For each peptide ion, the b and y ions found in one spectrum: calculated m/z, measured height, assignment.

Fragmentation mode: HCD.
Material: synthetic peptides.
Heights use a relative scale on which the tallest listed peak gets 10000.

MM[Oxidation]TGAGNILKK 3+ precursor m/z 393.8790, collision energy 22
(901.547 91) y9
(800.499 673) y8
(792.338 179) b8
(743.477 537) y7
(679.254 1148) b7
(672.440 715) y6
(615.419 341) y5
(565.211 478) b6
(524.795 6987) y10²⁺
(517.262 251) b10²⁺
(508.189 683) b5
(501.376 1112) y4
(451.277 10000) y9²⁺
(437.152 569) b4
(400.753 2159) y8²⁺
(388.292 3140) y3
(380.131 311) b3
(372.242 444) y7²⁺
(336.724 565) y6²⁺
(308.213 410) y5²⁺
(279.083 2103) b2
(275.208 676) y2
(251.192 514) y4²⁺
(194.650 67) y3²⁺
(147.113 1581) y1

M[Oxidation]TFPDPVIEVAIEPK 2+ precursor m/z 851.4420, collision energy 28
(1554.841 101) y14
(1458.719 46) b13
(1453.794 649) y13
(1329.676 26) b12
(1306.725 7822) y12
(1216.592 59) b11
(1209.672 485) y11
(1145.555 46) b10
(1094.646 2471) y10
(1046.486 40) b9
(997.593 100) y9
(917.444 81) b8
(898.524 637) y8
(804.360 111) b7
(785.440 625) y7
(727.401 2428) y13²⁺
(656.398 364) y6
(653.866 1273) y12²⁺
(608.238 497) b5
(605.340 113) y11²⁺
(557.329 639) y5
(547.826 815) y10²⁺
(493.212 43) b4
(486.292 290) y4
(396.159 6694) b3
(373.208 514) y3
(249.090 10000) b2
(244.166 1648) y2
(147.113 86) y1

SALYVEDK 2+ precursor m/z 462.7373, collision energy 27
(837.435 692) y7
(766.398 8438) y6
(653.314 10000) y5
(490.251 5498) y4
(435.224 552) b4
(391.182 1854) y3
(383.703 1641) y6²⁺
(327.161 249) y5²⁺
(272.160 2334) b3
(262.140 2003) y2
(159.076 5488) b2
(147.113 1216) y1

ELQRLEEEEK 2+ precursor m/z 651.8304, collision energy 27
(1156.548 7573) b9
(1060.527 1019) y8
(1027.505 10000) b8
(932.468 599) y7
(898.463 3835) b7
(776.367 781) y6
(769.420 3091) b6
(663.283 938) y5
(640.378 558) b5
(587.309 3394) y9²⁺
(578.778 367) b9²⁺
(534.241 2568) y4
(530.767 842) y8²⁺
(527.294 980) b4
(514.256 842) b8²⁺
(405.198 2185) y3
(276.155 6406) y2
(243.134 341) b2
(147.113 4883) y1

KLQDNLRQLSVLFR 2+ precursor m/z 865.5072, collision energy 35
(1408.827 495) b12
(1295.743 509) b11
(1196.675 320) b10
(1109.643 361) b9
(868.500 606) b7
(862.515 1798) y7
(801.460 778) y13²⁺
(778.451 454) b13²⁺
(744.918 667) y12²⁺
(734.456 892) y6
(712.399 233) b6
(704.917 978) b12²⁺
(680.888 449) y11²⁺
(648.375 989) b11²⁺
(623.375 10000) y10²⁺
(621.372 1235) y5
(598.841 1614) b10²⁺
(566.353 372) y9²⁺
(555.325 307) b9²⁺
(534.340 426) y4
(485.272 731) b4
(435.271 836) y3
(370.245 424) b3
(322.187 989) y2
(242.186 479) b2
(175.119 5327) y1

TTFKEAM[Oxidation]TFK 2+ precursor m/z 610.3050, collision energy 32
(1118.555 201) y9
(1073.497 484) b9
(1017.507 5698) y8
(926.429 1094) b8
(870.439 6768) y7
(825.381 981) b7
(742.344 10000) y6
(678.346 5684) b6
(613.301 3813) y5
(607.309 1482) b5
(559.781 3794) y9²⁺
(542.264 1482) y4
(509.257 8325) y8²⁺
(478.266 1108) b4
(463.718 302) b8²⁺
(435.723 2957) y7²⁺
(413.194 435) b7²⁺
(395.229 1880) y3
(350.171 316) b3
(294.181 3340) y2
(203.103 6714) b2
(147.113 5698) y1

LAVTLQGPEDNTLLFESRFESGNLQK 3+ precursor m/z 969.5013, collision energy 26
(1554.791 251) y13
(1441.707 304) y12
(1361.688 173) y24²⁺
(1312.154 1302) y23²⁺
(1294.639 203) y11
(1261.630 1654) y22²⁺
(1205.088 2634) y21²⁺
(1174.592 150) b21²⁺
(1165.596 291) y10
(1141.058 10000) y20²⁺
(1112.548 3999) y19²⁺
(999.500 433) y17²⁺
(941.987 797) y16²⁺
(834.441 205) y14²⁺
(777.899 289) y13²⁺
(721.357 169) y12²⁺
(683.409 393) b7
(647.823 178) y11²⁺
(646.352 409) y6
(626.387 615) b6
(583.302 162) y10²⁺
(559.320 125) y5
(498.329 914) b5
(388.255 238) y3
(385.245 1830) b4
(284.197 815) b3
(275.171 268) y2
(185.128 1404) b2
(147.113 172) y1

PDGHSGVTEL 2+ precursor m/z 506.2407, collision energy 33
(914.421 762) y9
(880.380 3401) b9
(799.394 363) y8
(751.337 4355) b8
(742.373 139) y7
(650.289 10000) b7
(551.221 6528) b6
(494.199 3235) b5
(440.693 3376) b9²⁺
(407.167 4753) b4
(376.172 3936) b8²⁺
(325.648 3975) b7²⁺
(276.114 3140) b6²⁺
(270.108 447) b3
(261.145 1052) y2
(247.603 310) b5²⁺
(213.087 2332) b2
(132.102 9707) y1

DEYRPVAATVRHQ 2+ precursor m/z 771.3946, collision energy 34
(1258.654 394) b11
(1102.553 560) b10
(1003.484 635) b9
(978.548 7358) y9
(902.437 396) b8
(881.495 441) y8
(831.400 258) b7
(782.427 1465) y7
(760.362 248) b6
(713.881 5972) y12²⁺
(711.390 854) y6
(698.360 3242) b12²⁺
(649.360 10000) y11²⁺
(640.353 523) y5
(629.831 5112) b11²⁺
(567.828 357) y10²⁺
(564.241 2700) b4
(539.305 316) y4
(489.778 858) y9²⁺
(440.236 392) y3
(408.140 297) b3
(284.135 2367) y2
(245.077 1346) b2
(147.076 998) y1

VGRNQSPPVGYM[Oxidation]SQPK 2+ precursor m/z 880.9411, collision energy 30
(1517.717 3159) b14
(1155.591 1941) b11
(1119.550 3086) y10
(992.527 878) b10
(935.506 2988) b9
(826.376 811) y7
(759.362 721) b14²⁺
(739.385 607) b7
(642.332 4597) b6
(555.300 628) b5
(459.256 648) y4
(427.241 603) b4
(244.166 10000) y2
(147.113 626) y1

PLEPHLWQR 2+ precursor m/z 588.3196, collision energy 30
(1078.579 653) y8
(1001.520 83) b8
(965.495 2593) y7
(873.462 193) b7
(836.453 10000) y6
(739.400 664) y5
(687.382 233) b6
(602.341 1178) y4
(574.298 118) b5
(539.793 681) y8²⁺
(489.257 1198) y3
(483.251 811) y7²⁺
(437.239 77) b4
(437.235 77) b7²⁺
(418.730 3706) y6²⁺
(370.204 1437) y5²⁺
(340.187 3489) b3
(303.178 273) y2
(211.144 4092) b2
(175.119 616) y1

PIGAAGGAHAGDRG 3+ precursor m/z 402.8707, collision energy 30
(996.461 608) y12
(939.439 325) y11
(868.402 1848) y10
(797.365 4060) y9
(740.343 1646) y8
(683.322 1000) y7
(612.285 3774) y6
(555.276 1573) y13²⁺
(524.283 190) b7
(498.734 10000) y12²⁺
(475.226 6382) y5
(470.223 2793) y11²⁺
(434.705 7075) y10²⁺
(410.240 117) b5
(404.189 3271) y4
(399.186 4927) y9²⁺
(370.675 1553) y8²⁺
(366.693 186) b9²⁺
(347.167 240) y3
(342.165 737) y7²⁺
(339.203 285) b4
(306.646 4238) y6²⁺
(268.166 769) b3
(232.140 1541) y2
(211.144 1482) b2